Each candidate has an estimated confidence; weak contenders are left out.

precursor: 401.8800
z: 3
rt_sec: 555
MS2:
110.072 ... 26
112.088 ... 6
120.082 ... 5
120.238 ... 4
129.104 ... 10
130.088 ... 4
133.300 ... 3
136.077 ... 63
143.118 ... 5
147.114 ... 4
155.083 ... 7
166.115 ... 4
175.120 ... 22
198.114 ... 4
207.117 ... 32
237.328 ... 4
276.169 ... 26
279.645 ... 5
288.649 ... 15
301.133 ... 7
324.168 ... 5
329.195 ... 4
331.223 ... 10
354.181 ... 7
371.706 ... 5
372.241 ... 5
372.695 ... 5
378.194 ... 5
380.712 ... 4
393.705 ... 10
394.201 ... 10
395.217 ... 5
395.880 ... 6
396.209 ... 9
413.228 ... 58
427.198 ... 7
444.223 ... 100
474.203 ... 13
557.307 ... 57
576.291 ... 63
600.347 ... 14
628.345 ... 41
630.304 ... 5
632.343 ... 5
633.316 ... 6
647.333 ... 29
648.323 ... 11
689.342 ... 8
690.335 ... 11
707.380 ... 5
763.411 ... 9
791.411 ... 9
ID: RTADLAYHTR (confidence 99%)
Mass error: +2.1 ppm
Share of listed intensity explained: 80%
Termini: one end was not made by the enzyme
Residues whose order the peaks leave open: R1-A3
Annotation: 110.07 imm. H, 112.09 imm. R-NH3, 136.08 imm. Y, 175.12 y1, 198.11 y3-H2O²⁺, 207.12 y3²⁺, 276.17 y2, 279.65 y4-H2O²⁺, 288.65 y4²⁺, 301.13 YH internal, 324.17 y5²⁺, 329.20 b3, 371.71 y6-H2O²⁺, 380.71 y6²⁺, 395.22 y3-H2O, 395.88 p-H2O³⁺, 396.21 b7²⁺, 413.23 y3, 427.20 b4-NH3, 444.22 b4, 557.31 b5, 576.29 y4, 600.35 a6, 628.35 b6, 630.30 y5-NH3, 647.33 y5, 763.41 a7, 791.41 b7

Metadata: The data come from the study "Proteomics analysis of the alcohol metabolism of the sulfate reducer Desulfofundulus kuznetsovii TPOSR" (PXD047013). Source organism: Desulfofundulus sp. TPOSR. Sample details: strain: TPOSR (DSM 110707); genome: GCF_011393055.1; material: cells; treatment: methanol (20 mM) as electron donor; time: mid-exponential phase. Protein cleavage by trypsin. MS/MS on Orbitrap Exploris 480, fragmentation by HCD.